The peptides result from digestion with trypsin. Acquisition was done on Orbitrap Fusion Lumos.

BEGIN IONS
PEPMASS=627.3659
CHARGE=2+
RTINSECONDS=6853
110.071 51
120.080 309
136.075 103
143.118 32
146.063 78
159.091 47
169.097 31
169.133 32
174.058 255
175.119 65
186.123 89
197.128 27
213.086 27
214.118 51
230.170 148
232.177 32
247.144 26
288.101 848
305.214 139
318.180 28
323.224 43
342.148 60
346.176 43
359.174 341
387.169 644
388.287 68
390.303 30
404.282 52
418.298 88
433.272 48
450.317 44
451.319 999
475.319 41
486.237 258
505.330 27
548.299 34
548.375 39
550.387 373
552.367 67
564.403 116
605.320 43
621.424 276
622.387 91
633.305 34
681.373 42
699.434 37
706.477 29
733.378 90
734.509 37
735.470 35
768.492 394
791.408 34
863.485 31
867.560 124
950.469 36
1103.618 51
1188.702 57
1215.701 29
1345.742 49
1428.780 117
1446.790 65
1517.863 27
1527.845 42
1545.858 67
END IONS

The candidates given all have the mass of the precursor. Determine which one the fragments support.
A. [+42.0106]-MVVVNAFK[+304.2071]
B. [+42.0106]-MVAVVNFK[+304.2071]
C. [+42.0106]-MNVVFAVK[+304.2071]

C. Totals of matched b and y ions: 2 for A, 2 for B and 10 for C.

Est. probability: 0.99
Fragment matches: y1 = 451.319, y2 = 550.387, y3 = 621.424, y4 = 768.492, y5 = 867.560, b1 = 174.058, b2 = 288.101, b3 = 387.169, b4 = 486.237, b5 = 633.305, a1 = 146.063, a3 = 359.174, internal-NV-CO = 186.123, internal-NV = 214.118, internal-VF = 247.144, internal-VFA = 318.180, imm F = 120.080, cleaved tag = 305.214